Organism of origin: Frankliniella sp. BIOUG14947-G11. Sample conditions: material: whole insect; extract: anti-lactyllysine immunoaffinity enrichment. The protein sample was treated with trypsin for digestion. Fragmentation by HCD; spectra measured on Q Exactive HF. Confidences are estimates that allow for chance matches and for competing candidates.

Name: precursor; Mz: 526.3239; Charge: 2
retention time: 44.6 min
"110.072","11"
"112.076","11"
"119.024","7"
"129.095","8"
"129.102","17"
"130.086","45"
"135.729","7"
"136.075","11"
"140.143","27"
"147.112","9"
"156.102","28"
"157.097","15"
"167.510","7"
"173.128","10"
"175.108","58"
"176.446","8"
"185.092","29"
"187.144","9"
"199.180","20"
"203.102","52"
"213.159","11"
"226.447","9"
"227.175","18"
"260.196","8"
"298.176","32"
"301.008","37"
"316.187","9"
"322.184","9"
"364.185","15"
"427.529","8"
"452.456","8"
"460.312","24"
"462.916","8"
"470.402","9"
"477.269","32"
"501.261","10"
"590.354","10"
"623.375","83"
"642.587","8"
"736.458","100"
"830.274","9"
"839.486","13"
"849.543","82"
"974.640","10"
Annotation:
- y1 +K, 147.112
- y2 +L, 260.196
- y3 +K[Lactyl], 460.312
- y4 +Y, 623.375
- y5 +L, 736.458
- y6 +I, 849.543
- b2 +TT, 203.102
- b3 +I, 316.187
- y1-H2O, 129.102
- y1-NH3, 130.086
- b2-H2O, 185.092
- b3-H2O, 298.176
- a2, 175.108
- int(IL-CO), 199.180
- int(IL), 227.175
- int(YK[Lactyl]), 364.185
- int(LYK[Lactyl]), 477.269
- int(ILYK[Lactyl]), 590.354
- immonium Y, 136.075
Putative peptide: TTILYK[Lactyl]LK
Confidence: highly likely, 90%
Elemental formula: C50H86N10O14
Mass error: +0.7 ppm
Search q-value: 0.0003
Precursor neutral mass: 1050.633 Da
Order taken from the database: none